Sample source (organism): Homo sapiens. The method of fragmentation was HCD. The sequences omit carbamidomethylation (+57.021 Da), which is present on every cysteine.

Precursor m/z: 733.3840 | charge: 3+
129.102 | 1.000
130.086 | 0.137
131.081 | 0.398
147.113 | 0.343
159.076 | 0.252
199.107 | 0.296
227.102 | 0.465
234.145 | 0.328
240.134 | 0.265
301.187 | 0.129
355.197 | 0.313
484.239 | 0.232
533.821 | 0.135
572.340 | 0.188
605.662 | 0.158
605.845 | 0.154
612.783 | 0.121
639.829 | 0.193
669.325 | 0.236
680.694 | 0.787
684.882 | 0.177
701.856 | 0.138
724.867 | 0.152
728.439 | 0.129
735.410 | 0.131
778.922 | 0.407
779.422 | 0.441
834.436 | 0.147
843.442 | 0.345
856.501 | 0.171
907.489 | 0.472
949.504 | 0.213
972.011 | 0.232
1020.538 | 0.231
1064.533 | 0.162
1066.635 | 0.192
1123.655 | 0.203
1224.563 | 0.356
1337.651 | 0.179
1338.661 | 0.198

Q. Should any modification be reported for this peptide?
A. The answer is no.

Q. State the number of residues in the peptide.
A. Residues: 21.

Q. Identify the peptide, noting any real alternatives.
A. SAPEKESTGTSGPLQRPQLSK
Confidence: almost certain, 99%

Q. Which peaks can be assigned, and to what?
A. y1 (147.11), y2 (234.15), y5 (572.34), y6 (728.44), y7 (856.50), y9 (1066.64), y9(2+) (533.82), y10 (1123.66), y11(2+) (605.85), y13(2+) (684.88), y14(2+) (735.41), y15(2+) (778.92), y16(2+) (843.44), y17(2+) (907.49), y18(2+) (972.01), y19(2+) (1020.54), y19(3+) (680.69), b2 (159.08), y1-H2O (129.10), y1-NH3 (130.09), y16-H2O(2+) (834.44), a2 (131.08), int(PE-CO) (199.11), int(PE) (227.10), int(PEK) (355.20), int(PEKE) (484.24), y15(2+) 13C (779.42)